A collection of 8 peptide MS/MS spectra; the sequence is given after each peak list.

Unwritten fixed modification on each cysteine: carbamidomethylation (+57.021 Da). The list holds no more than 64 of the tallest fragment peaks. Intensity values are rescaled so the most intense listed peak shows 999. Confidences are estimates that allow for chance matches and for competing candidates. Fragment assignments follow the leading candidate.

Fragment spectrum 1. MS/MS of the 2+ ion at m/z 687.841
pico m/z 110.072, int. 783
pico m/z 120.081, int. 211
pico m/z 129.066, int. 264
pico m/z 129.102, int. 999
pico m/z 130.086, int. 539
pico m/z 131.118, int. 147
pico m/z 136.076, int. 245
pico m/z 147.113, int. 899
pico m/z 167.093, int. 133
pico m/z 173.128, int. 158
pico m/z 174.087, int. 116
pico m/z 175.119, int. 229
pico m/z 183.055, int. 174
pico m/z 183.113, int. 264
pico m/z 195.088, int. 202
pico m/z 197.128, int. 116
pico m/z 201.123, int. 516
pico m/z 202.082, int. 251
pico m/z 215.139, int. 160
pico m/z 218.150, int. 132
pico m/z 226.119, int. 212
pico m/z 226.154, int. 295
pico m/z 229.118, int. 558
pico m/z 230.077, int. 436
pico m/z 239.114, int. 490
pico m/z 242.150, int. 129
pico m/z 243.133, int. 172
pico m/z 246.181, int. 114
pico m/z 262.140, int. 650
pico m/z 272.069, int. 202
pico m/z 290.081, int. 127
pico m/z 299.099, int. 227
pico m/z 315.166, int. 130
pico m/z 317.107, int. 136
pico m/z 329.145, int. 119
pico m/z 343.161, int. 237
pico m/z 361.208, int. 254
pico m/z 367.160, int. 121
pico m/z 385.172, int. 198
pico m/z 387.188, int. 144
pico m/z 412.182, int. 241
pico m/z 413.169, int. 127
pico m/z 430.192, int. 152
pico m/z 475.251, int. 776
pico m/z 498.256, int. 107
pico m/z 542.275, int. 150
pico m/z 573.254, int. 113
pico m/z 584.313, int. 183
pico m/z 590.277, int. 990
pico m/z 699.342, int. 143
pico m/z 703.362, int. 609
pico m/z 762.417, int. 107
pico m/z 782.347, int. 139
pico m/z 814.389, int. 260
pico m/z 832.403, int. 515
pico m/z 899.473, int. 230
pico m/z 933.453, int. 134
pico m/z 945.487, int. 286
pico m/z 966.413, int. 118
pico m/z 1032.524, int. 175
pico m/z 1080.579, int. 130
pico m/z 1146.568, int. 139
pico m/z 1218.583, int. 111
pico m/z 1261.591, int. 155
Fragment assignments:
147.11,y1
262.14,y2
361.21,y3
475.25,y4
590.28,y5
703.36,y6
832.40,y7
945.49,y8
1032.52,y9
1146.57,y10
1261.59,y11
229.12,b2
343.16,b3
430.19,b4
129.10,y1-H2O
130.09,y1-NH3
573.25,y5-NH3
814.39,y7-H2O
412.18,b4-H2O
413.17,b4-NH3
201.12,a2
315.17,a3
174.09,internal NS-CO
202.08,internal NS
215.14,internal LE-CO
230.08,internal DN
243.13,internal LE
299.10,internal DNS-H2O
317.11,internal DNS
329.15,internal N[Deamidated]NV
Possible sequences:
#1 IDNSLELN[Deamidated]NVDK: high
Modified residues: deamidation on N8; Measured neutral mass: 1373.667 Da

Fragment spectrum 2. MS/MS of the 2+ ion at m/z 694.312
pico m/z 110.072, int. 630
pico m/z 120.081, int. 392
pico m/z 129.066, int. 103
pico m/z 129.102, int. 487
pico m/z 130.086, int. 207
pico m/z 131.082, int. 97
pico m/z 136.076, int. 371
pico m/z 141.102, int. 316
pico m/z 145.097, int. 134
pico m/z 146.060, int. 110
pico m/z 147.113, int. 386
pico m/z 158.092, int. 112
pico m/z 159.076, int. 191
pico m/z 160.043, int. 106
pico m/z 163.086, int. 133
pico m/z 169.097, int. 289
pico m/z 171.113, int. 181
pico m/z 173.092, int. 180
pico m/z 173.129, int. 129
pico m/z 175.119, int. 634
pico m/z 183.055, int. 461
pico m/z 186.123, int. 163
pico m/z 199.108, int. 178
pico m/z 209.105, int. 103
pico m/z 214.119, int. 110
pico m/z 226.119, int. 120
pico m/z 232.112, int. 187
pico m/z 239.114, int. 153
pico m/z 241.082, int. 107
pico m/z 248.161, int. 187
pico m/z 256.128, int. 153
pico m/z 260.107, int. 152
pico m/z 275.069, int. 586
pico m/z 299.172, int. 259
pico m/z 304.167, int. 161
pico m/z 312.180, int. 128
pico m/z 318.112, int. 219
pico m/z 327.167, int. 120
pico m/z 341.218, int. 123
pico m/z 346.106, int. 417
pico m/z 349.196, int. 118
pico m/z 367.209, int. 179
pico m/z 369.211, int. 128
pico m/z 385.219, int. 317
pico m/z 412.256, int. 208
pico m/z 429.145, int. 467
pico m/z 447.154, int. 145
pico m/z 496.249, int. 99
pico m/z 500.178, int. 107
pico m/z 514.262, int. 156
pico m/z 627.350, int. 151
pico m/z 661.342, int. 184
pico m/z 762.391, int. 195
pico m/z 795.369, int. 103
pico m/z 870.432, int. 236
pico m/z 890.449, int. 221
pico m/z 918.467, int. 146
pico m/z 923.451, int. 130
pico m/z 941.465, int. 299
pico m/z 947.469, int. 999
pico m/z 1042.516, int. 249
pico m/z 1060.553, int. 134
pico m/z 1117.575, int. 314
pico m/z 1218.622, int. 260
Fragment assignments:
147.11,y1
248.16,y2
385.22,y3
514.26,y4
627.35,y5
870.43,y7
941.47,y8
1042.52,y9
160.04,b1
275.07,b2
346.11,b3
447.15,b4
129.10,y1-H2O
130.09,y1-NH3
367.21,y3-H2O
496.25,y4-H2O
923.45,y8-H2O
429.15,b4-H2O
500.18,b5-H2O
318.11,a3
110.07,Imm-H
Possible sequences:
#1 [Formyl]-MDATANELEHTK: high
Modified residues: formylation on the N-terminus; Measured neutral mass: 1386.609 Da

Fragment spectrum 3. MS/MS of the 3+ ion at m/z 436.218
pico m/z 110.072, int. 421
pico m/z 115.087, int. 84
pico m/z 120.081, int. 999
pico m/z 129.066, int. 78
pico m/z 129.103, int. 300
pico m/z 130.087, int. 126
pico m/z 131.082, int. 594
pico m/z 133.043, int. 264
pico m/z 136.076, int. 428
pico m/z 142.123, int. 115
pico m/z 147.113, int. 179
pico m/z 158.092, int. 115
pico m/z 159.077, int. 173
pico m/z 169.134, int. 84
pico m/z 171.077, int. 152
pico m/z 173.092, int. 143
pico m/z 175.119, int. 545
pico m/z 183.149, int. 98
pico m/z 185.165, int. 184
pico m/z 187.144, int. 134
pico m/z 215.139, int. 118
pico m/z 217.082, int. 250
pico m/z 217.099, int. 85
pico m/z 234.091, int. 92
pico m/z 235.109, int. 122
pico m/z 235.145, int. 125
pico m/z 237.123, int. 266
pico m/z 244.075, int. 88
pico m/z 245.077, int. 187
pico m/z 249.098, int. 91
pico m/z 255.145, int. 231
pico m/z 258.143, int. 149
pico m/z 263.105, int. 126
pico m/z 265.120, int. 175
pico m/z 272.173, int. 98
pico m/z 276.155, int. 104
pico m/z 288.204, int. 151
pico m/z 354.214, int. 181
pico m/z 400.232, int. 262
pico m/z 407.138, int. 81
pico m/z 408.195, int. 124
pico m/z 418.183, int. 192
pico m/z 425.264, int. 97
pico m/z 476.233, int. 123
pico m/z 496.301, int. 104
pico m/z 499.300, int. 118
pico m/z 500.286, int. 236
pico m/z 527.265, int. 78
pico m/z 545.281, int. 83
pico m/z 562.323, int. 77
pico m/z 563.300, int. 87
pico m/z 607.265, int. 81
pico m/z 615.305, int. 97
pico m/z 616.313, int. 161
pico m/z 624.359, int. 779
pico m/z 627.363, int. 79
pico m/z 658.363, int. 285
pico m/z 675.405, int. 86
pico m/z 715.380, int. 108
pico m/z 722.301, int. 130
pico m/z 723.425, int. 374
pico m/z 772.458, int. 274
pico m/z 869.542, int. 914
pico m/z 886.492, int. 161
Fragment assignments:
175.12,y1
288.20,y2
425.26,y3
496.30,y4
624.36,y6
723.43,y7
886.49,y8
159.08,b2
158.09,y1-NH3
131.08,a2
110.07,Imm-H
133.04,Imm-C(cam)
136.08,Imm-Y
Possible sequences:
#1 SACTYVGAAHLR isolated at M+1: very high
Modified residues: only the fixed ones; Measured neutral mass: 1305.632 Da (M+1 peak)

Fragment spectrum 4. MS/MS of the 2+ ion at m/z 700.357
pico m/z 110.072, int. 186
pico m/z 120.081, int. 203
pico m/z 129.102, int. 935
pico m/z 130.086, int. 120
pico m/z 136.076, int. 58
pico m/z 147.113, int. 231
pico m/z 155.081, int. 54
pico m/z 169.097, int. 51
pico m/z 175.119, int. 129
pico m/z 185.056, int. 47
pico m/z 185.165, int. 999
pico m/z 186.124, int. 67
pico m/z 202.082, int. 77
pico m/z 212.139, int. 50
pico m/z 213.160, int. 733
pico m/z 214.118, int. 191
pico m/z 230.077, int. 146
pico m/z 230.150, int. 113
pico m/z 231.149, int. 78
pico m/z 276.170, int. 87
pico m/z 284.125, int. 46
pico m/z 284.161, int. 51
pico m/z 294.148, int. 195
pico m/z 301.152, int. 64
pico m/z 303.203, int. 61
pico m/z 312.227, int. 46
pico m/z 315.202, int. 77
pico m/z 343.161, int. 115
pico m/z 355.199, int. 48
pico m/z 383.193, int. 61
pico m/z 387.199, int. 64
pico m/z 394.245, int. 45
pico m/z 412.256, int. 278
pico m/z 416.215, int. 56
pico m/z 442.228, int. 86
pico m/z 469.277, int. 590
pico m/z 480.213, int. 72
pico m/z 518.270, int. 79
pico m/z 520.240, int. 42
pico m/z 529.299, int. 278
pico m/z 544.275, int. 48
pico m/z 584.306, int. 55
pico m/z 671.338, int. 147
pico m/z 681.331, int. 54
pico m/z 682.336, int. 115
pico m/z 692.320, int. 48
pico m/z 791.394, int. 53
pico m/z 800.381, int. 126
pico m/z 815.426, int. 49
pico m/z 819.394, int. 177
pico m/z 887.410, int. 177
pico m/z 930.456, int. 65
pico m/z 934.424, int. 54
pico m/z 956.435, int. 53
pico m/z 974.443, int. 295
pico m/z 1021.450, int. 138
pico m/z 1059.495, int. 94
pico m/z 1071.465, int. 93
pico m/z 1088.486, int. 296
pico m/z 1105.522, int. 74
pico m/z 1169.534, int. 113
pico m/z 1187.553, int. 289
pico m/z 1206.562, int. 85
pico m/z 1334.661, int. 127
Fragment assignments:
147.11,y1
315.20,y3
412.26,y4
469.28,y5
584.31,y6
671.34,y7
800.38,y8
887.41,y9
974.44,y10
1088.49,y11
1187.55,y12
213.16,b2
312.23,b3
129.10,y1-H2O
130.09,y1-NH3
394.25,y4-H2O
956.44,y10-H2O
1071.47,y11-NH3
1169.53,y12-H2O
185.17,a2
155.08,internal GP
169.10,internal PA
186.12,internal VN-CO
202.08,internal NS
214.12,internal VN
301.15,internal VNS
Possible sequences:
#1 VIVNSSESN[Deamidated]GPPAK: very high
Modified residues: deamidation on N9; Source protein: Zinc finger CCHC domain-containing protein 9 (LOC118272030, A0A9R0EM55); Taxon: Spodoptera frugiperda; Measured neutral mass: 1398.699 Da

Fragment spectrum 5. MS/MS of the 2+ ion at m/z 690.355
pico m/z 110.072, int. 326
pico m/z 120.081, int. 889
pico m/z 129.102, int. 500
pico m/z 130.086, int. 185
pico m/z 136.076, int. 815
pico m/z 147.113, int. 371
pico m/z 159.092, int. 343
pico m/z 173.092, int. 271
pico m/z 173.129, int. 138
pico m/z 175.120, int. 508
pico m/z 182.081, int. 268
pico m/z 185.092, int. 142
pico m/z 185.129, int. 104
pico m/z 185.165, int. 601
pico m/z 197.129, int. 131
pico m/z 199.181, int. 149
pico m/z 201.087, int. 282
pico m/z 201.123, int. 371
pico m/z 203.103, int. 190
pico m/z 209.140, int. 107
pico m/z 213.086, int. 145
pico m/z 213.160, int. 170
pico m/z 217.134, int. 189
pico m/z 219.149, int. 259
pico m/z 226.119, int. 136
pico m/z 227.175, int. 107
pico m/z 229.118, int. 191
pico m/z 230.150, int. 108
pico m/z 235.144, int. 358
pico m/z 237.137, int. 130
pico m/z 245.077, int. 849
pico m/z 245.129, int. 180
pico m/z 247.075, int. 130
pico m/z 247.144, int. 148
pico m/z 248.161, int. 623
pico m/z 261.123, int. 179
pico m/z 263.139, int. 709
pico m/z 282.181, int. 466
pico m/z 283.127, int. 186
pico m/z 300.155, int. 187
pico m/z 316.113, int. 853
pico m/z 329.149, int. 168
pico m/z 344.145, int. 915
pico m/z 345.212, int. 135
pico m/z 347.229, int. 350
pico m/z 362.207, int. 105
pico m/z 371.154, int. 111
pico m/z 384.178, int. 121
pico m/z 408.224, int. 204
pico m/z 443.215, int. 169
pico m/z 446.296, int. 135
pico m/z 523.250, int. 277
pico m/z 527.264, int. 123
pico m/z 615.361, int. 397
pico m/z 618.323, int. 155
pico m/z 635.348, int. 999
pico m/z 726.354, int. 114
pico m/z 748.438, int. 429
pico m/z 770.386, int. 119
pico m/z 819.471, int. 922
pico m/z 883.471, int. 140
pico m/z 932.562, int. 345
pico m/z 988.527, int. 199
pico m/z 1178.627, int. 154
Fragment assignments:
175.12,y1
635.35,y5
748.44,y6
819.47,y7
932.56,y8
1178.63,y10
201.09,b2
316.11,b3
618.32,y5-NH3
726.35,b7-H2O
173.09,a2
282.18,internal ALP
136.08,Imm-Y
Possible sequences:
#1 AEDMLALPYVTR isolated at M+1: very high
Modified residues: none; Source protein: RecQ-like DNA helicase BLM (LOC118274161, A0A9R0ENU4); Taxon: Spodoptera frugiperda; Measured neutral mass: 1378.695 Da (M+1 peak)

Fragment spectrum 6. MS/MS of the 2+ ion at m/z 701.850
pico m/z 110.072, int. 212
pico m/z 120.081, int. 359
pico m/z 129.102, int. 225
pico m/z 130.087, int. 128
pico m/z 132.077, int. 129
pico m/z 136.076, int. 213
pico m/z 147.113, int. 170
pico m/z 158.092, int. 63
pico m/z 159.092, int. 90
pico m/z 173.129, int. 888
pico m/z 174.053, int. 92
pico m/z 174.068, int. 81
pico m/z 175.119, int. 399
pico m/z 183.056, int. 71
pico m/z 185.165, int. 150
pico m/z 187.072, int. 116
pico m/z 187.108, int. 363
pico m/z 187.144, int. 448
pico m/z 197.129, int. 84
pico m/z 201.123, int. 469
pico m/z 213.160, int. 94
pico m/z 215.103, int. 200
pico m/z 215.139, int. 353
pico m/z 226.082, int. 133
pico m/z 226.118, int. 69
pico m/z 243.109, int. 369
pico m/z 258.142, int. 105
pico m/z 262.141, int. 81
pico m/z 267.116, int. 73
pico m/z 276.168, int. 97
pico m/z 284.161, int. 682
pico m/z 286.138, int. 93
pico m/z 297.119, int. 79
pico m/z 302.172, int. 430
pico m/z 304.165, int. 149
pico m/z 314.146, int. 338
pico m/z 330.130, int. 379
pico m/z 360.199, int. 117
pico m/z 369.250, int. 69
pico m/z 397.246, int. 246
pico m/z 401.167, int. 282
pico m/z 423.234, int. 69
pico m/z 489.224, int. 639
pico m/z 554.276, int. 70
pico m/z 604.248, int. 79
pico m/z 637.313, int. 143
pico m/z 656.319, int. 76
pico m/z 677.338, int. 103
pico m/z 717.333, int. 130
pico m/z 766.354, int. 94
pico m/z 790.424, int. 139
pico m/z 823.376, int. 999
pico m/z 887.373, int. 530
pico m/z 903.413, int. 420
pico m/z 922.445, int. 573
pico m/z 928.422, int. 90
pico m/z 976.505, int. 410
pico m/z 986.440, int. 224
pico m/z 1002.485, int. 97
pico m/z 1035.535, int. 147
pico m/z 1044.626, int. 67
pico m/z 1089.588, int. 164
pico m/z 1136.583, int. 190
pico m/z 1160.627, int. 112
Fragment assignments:
175.12,y1
276.17,y2
423.23,y3
554.28,y4
887.37,y7
986.44,y8
201.12,b2
302.17,b3
158.09,y1-NH3
637.31,y5-CH4SO
766.35,y6-CH4SO
823.38,y7-CH4SO
922.45,y8-CH4SO
1035.54,y9-CH4SO
1136.58,y10-CH4SO
284.16,b3-H2O
397.25,b4-H2O
173.13,a2
286.14,internal VGE
120.08,Imm-F
Possible sequences:
#1 SITLVGEM[Oxidation]MFTR isolated at M+2: high
#2 SITLVGEMM[Oxidation]FTR isolated at M+2: very low
Modified residues: oxidation on M8; Measured neutral mass: 1401.685 Da (M+2 peak)

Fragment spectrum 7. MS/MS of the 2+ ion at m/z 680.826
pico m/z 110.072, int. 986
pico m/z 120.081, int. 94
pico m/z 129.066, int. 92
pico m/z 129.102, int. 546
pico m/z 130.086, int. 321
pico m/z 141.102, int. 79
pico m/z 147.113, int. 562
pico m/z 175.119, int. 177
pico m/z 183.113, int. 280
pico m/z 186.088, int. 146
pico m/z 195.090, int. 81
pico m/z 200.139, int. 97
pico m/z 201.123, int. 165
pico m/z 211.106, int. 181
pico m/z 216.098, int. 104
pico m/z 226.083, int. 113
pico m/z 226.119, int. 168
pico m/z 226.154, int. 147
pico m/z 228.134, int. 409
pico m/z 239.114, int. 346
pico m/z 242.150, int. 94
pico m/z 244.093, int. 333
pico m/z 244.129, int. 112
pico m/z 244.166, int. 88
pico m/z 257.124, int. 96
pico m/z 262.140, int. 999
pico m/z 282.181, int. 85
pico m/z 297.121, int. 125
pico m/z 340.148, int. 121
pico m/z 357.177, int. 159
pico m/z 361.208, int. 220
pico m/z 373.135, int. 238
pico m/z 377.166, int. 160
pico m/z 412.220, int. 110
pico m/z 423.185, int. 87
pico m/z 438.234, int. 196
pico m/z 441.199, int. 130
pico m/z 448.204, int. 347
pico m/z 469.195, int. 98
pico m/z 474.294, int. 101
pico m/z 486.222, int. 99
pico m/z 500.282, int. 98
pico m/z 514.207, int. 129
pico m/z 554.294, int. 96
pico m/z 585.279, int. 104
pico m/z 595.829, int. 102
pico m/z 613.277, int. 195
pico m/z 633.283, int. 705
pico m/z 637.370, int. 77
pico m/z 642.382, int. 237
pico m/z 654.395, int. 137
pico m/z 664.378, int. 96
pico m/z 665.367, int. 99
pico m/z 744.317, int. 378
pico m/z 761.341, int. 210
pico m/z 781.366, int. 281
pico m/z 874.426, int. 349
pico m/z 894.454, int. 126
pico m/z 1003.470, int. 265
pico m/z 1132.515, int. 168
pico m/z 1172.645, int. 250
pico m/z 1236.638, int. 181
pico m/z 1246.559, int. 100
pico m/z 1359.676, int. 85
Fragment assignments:
147.11,y1
262.14,y2
377.17,y3
448.20,y4
633.28,y6
761.34,y7
874.43,y8
1003.47,y9
1132.52,y10
1246.56,y11
228.13,b2
357.18,b3
486.22,b4
129.10,y1-H2O
130.09,y1-NH3
244.13,y2-H2O
744.32,y7-NH3
211.11,b2-NH3
340.15,b3-NH3
469.20,b4-NH3
200.14,a2
186.09,internal QG
216.10,internal NE-CO
226.08,internal NE-H2O
242.15,internal LQ
244.09,internal NE
257.12,internal GQA
373.14,internal NEE
Possible sequences:
#1 INEELQGQADDK isolated at M+1: very high
Modified residues: none; Measured neutral mass: 1359.637 Da (M+1 peak)

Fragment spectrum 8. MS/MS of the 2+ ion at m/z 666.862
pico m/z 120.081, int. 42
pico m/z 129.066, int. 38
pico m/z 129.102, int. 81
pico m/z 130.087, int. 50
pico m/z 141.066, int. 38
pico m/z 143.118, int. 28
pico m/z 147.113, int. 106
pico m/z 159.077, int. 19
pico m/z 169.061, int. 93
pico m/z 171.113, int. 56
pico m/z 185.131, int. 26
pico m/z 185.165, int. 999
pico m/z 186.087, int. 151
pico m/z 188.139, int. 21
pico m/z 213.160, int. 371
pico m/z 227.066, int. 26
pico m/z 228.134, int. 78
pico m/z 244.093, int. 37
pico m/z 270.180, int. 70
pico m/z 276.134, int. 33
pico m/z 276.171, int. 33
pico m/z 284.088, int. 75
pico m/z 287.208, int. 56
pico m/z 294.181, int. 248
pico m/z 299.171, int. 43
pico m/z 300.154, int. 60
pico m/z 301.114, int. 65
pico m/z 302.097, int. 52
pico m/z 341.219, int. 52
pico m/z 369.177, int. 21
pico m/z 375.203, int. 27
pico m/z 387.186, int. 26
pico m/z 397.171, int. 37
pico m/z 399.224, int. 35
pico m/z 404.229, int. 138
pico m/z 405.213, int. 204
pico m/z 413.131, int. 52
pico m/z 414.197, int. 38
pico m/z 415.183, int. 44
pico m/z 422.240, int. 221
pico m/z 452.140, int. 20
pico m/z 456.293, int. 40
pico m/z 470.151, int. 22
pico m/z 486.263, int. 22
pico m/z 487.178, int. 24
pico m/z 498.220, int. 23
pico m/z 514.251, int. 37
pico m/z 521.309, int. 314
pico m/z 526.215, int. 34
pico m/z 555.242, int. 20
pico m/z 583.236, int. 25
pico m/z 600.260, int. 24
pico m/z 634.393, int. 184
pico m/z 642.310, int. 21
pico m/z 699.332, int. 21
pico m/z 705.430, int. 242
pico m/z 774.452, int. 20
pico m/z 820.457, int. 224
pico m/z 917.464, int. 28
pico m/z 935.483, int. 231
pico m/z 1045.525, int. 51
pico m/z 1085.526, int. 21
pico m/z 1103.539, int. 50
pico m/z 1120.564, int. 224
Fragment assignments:
147.11,y1
294.18,y2
422.24,y3
521.31,y4
634.39,y5
705.43,y6
820.46,y7
935.48,y8
1120.56,y10
213.16,b2
270.18,b3
699.33,b7
129.10,y1-H2O
130.09,y1-NH3
276.17,y2-H2O
404.23,y3-H2O
405.21,y3-NH3
1045.53,y9-H2O
1103.54,y10-NH3
185.17,a2
143.12,internal LG-CO
171.11,internal LG
186.09,internal GQ
228.13,internal VQ
244.09,internal QD
276.13,internal QF
299.17,internal LGQ
300.15,internal N[Deamidated]AI
301.11,internal GQD
302.10,internal DN[Deamidated]A
341.22,internal IVQ
375.20,internal VQF
399.22,internal N[Deamidated]AIV
414.20,internal LGQD
415.18,internal DN[Deamidated]AI
120.08,Imm-F
Possible sequences:
#1 VLGQDN[Deamidated]AIVQFK: very high
Modified residues: deamidation on N6; Measured neutral mass: 1331.709 Da

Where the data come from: The study covers Spodoptera frugiperda and Trichoplusia ni. Protease for the digest: trypsin. Fragment m/z values are singly charged equivalents where a charge could be assigned, and as recorded otherwise.